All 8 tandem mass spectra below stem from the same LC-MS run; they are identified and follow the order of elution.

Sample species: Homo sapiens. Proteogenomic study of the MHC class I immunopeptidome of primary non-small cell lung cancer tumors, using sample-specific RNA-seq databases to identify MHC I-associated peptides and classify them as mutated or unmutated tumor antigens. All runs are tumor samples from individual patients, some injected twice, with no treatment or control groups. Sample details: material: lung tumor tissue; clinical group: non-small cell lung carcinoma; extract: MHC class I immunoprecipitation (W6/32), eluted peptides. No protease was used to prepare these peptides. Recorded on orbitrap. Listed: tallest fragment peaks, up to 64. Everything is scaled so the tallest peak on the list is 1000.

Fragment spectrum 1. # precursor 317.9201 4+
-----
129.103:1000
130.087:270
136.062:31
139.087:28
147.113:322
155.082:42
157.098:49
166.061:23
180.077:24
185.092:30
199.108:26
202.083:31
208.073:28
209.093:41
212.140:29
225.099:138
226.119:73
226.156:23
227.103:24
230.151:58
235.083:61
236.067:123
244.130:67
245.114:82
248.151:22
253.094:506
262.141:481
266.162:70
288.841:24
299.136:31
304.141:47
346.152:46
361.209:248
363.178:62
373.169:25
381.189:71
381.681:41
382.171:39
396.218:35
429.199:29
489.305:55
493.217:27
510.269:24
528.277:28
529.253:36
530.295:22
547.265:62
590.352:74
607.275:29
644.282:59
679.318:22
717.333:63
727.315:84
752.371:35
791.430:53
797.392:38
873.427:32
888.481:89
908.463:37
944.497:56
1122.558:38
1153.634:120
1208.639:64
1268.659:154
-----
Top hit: DHKPSNTKVDK
Certainty: confident, 99%
Competing matches: -
Monoisotopic mass: 1267.6521 Da
Precursor error: -0.6 ppm
Share of listed intensity explained: 78%
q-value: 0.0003
Precursor neutral mass: 1267.651 Da
Order taken from the database: S5-N6
Fragment annotation:
y1-H2O: 129.10
y1-NH3: 130.09
y1: 147.11
internal PS-CO: 157.10
internal PS: 185.09
internal SN: 202.08
internal TK-H2O: 212.14
a2: 225.10
internal KP: 226.16
internal TK: 230.15
b2-H2O: 235.08
y2-H2O: 244.13
y2-NH3: 245.11
b2: 253.09
y2: 262.14
internal HK: 266.16
internal PSN: 299.14
y3: 361.21
b3-H2O: 363.18
b3: 381.19
b7-H2O(2+): 381.68
b7-NH3(2+): 382.17
y7(2+): 396.22
y4: 489.31
internal PSNTK: 528.28
b5-H2O: 547.27
y5: 590.35
b6: 679.32
y7: 791.43
y8: 888.48
b8: 908.46
b10: 1122.56
y10: 1153.63
precursor: 1268.66

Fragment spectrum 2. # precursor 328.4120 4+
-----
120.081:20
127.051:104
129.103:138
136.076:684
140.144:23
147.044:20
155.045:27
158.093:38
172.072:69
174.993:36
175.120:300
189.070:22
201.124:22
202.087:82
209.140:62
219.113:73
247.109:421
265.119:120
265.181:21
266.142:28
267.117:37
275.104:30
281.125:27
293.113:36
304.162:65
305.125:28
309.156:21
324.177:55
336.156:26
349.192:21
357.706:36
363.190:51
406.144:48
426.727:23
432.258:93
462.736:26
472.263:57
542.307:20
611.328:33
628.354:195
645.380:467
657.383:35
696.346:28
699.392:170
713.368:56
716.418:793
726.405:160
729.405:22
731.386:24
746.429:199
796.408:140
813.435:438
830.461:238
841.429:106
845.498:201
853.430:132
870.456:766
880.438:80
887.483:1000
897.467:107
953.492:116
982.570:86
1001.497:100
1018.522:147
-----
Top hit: EYMGNAGRKER
Certainty: confident, 99%
Competing matches: -
Monoisotopic mass: 1309.6197 Da
Precursor error: -0.6 ppm
Share of listed intensity explained: 66%
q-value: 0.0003
From protein: Catenin alpha-1 (CTNNA1, P35221)
Residues: 350-360
Species: Homo sapiens
Precursor neutral mass: 1309.619 Da
Order taken from the database: E1-Y2, G7-R8
Fragment annotation:
imm(Y): 136.08
y1-NH3: 158.09
internal GN: 172.07
y1: 175.12
internal MG: 189.07
a2: 265.12
b2-H2O: 275.10
b2: 293.11
y2: 304.16
b3-H2O: 406.14
y3: 432.26
y5-NH3: 628.35
y5: 645.38
y6-NH3: 699.39
y6: 716.42
y7-NH3: 813.44
y7: 830.46
y8-NH3: 870.46
y8: 887.48
y9-NH3: 1001.50
y9: 1018.52

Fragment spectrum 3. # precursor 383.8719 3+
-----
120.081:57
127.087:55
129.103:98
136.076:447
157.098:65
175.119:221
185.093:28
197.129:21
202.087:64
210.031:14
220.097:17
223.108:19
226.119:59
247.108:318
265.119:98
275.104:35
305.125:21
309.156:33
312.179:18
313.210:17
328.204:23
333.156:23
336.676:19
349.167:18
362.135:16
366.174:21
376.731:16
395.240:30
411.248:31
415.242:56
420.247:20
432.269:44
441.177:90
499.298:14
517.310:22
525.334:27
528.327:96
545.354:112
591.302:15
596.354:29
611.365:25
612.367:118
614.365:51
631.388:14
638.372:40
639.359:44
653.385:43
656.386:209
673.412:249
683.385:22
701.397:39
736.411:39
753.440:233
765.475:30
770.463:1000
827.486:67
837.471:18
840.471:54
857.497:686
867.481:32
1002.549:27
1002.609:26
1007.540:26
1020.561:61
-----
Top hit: EYSPQLTRR
Certainty: confident, 99%
Competing matches: -
Monoisotopic mass: 1148.5938 Da
Precursor error: +0.0 ppm
Share of listed intensity explained: 70%
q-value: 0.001
From protein: Mitotic spindle assembly checkpoint protein MAD1 (MAD1L1, Q9Y6D9)
Residues: 426-434
Species: Homo sapiens
Precursor neutral mass: 1148.594 Da
Order taken from the database: T7-R8
Fragment annotation:
imm(Y): 136.08
internal SP-CO: 157.10
y1: 175.12
internal SP: 185.09
internal PQ: 226.12
a2: 265.12
b2-H2O: 275.10
y2-H2O: 313.21
y5-H2O(2+): 328.20
b3-H2O: 362.14
y6-H2O(2+): 376.73
y3-NH3: 415.24
y7-H2O(2+): 420.25
y3: 432.27
internal QLTR: 499.30
y4-NH3: 528.33
y4: 545.35
internal PQLTR: 596.35
y5-NH3: 656.39
y5: 673.41
y6-NH3: 753.44
y6: 770.46
y7-NH3: 840.47
y7: 857.50
y8-H2O: 1002.55
y8: 1020.56

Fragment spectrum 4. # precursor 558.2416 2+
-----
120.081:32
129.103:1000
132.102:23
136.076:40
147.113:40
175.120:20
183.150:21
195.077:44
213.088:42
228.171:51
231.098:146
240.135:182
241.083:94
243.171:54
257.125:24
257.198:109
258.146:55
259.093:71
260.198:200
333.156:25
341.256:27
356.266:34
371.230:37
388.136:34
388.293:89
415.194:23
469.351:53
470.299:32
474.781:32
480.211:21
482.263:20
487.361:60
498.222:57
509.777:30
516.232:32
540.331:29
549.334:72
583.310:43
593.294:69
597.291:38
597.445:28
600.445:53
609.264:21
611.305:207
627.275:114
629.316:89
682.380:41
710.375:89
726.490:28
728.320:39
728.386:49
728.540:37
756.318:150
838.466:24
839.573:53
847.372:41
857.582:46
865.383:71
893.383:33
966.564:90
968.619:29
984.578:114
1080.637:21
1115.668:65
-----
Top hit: EERPDEHGF
Certainty: probable, 90%
Competing matches: -
Monoisotopic mass: 1114.4680 Da
Precursor error: +0.6 ppm
Share of listed intensity explained: 17%
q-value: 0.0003
From protein: Heat shock protein beta-6 (HSPB6, O14558)
Residues: 104-112
Species: Homo sapiens
Precursor neutral mass: 1114.469 Da
Order taken from the database: P4-D5, G8-F9
Fragment annotation:
imm(F): 120.08
a2: 231.10
b2-H2O: 241.08
b2: 259.09
b3: 415.19
b5-H2O: 609.26
b5: 627.28
a6: 728.32
b6: 756.32
a7: 865.38
b7: 893.38
Looks chimeric with: EEEKIVKKL/2 at m/z 558.34, with y1 132.10, y2 260.20, b3 388.14, y3 388.29, y4 487.36, b4 516.23, y5 600.45, b5 629.32, b6 728.39, y6 728.54, y7 857.58, b8 984.58

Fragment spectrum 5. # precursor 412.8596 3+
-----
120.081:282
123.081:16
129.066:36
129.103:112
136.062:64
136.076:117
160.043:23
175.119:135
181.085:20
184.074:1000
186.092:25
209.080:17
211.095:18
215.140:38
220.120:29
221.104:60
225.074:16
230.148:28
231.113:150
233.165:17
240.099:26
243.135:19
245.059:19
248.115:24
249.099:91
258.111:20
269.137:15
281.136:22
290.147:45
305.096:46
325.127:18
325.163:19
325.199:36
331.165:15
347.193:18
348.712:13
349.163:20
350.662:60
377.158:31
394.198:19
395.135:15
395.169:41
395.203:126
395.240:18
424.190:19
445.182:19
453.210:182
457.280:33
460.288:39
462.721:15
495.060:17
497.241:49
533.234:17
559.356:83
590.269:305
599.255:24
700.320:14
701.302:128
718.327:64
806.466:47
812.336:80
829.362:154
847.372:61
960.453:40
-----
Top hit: EFLEQHYDR
Certainty: confident, 99%
Competing matches: -
Monoisotopic mass: 1235.5571 Da
Precursor error: -0.1 ppm
Share of listed intensity explained: 38%
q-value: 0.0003
From protein: Calcium-binding protein 39 (CAB39, Q9Y376)
Residues: 201-209
Species: Homo sapiens
Precursor neutral mass: 1235.557 Da
Order taken from the database: E1-F2
Fragment annotation:
imm(F): 120.08
imm(Y): 136.08
y1: 175.12
y2: 290.15
y5-H2O(2+): 350.66
internal EQH-H2O: 377.16
internal EQH: 395.17
y6(2+): 424.19
y3: 453.21
y4: 590.27
y5-H2O: 700.32
y5-NH3: 701.30
y5: 718.33
y6-H2O: 829.36
y6: 847.37
y7: 960.45

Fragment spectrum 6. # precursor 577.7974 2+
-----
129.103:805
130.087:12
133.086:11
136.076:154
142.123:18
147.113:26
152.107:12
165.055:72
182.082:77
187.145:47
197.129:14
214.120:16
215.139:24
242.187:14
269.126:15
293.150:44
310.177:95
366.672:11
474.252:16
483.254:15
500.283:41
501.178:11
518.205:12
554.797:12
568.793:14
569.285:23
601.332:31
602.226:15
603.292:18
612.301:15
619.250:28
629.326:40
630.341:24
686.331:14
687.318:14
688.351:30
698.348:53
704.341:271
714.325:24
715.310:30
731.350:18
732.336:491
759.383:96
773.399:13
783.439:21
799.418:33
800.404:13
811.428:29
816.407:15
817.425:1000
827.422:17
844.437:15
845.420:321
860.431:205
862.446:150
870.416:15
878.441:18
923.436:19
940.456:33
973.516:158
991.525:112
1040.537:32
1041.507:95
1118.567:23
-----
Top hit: LTERECIKY
Certainty: confident, 99%
Competing matches: -
Monoisotopic mass: 1153.5801 Da
Precursor error: +0.1 ppm
Share of listed intensity explained: 60%
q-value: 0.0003
From protein: Myosin light chain kinase, smooth muscle (MYLK, Q15746)
Residues: 1557-1565
Species: Homo sapiens
Precursor neutral mass: 1153.580 Da
Order taken from the database: E3-R4
Fragment annotation:
imm(Y): 136.08
y1: 182.08
a2: 187.15
b2-H2O: 197.13
b2: 215.14
y2-NH3: 293.15
y2: 310.18
b6(2+): 366.67
b4-NH3: 483.25
b4: 500.28
internal EREC: 518.21
precursor-H2O(2+): 568.79
precursor-NH3(2+): 569.29
a5: 601.33
b5-NH3: 612.30
b5: 629.33
a6: 704.34
b6-H2O: 714.33
b6-NH3: 715.31
b6: 732.34
a7: 817.43
b7: 845.42
y7-NH3: 923.44
y7: 940.46
b8: 973.52
y8: 1041.51

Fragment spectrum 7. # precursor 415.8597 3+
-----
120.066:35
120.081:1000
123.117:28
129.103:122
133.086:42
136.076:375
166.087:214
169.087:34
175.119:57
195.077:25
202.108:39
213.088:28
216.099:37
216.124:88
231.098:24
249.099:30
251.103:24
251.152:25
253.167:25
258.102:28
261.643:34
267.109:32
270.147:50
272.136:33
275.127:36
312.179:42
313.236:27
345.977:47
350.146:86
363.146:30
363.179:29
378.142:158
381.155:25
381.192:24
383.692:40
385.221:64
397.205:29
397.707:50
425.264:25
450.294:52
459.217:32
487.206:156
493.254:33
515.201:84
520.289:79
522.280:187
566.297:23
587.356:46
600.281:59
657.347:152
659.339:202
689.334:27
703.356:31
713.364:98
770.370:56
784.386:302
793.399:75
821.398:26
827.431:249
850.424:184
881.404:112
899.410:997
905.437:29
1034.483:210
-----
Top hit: EEHHLRDYF
Certainty: probable, 95%
Competing matches: -
Monoisotopic mass: 1244.5574 Da
Precursor error: -0.1 ppm
Share of listed intensity explained: 59%
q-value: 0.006
Precursor neutral mass: 1244.557 Da
Order taken from the database: E1-H3, R6-D7
Fragment annotation:
imm(F): 120.08
imm(Y): 136.08
y1: 166.09
a2: 231.10
internal HL: 251.15
b4-H2O(2+): 258.10
b4(2+): 267.11
internal RD: 272.14
internal HH: 275.13
b3-H2O: 378.14
internal LRD: 385.22
b7(2+): 459.22
b4-H2O: 515.20
internal HLRD: 522.28
y4: 600.28
y5: 713.36
b6-H2O: 784.39
y6: 850.42
b7-H2O: 899.41

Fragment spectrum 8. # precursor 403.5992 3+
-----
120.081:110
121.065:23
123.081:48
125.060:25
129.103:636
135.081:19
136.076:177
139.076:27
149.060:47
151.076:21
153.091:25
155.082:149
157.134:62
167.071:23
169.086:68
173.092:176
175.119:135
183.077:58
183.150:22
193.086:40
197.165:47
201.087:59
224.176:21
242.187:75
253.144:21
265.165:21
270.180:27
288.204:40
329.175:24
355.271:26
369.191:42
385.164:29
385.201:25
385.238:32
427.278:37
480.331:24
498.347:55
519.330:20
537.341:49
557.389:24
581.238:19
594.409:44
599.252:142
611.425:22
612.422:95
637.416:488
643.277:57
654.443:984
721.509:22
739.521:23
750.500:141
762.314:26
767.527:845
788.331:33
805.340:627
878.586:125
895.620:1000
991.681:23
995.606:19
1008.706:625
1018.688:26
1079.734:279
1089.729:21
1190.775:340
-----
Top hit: EALKLPLRLR
Certainty: confident, 99%
Competing matches: -
Monoisotopic mass: 1207.7765 Da
Precursor error: -0.6 ppm
Share of listed intensity explained: 59%
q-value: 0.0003
From protein: Vacuolar protein-sorting-associated protein 36 (VPS36, Q86VN1)
Residues: 295-304
Species: Homo sapiens
Precursor neutral mass: 1207.776 Da
Order taken from the database: L7-R8
Fragment annotation:
a2: 173.09
y1: 175.12
b2-H2O: 183.08
b2: 201.09
internal LK: 242.19
y2: 288.20
internal LKL: 355.27
y3-NH3: 427.28
internal LPLR: 480.33
b5-H2O: 537.34
y4: 557.39
y5-NH3: 637.42
y5: 654.44
y6-NH3: 750.50
y6: 767.53
y7: 895.62
y8-NH3: 991.68
y8: 1008.71
y9: 1079.73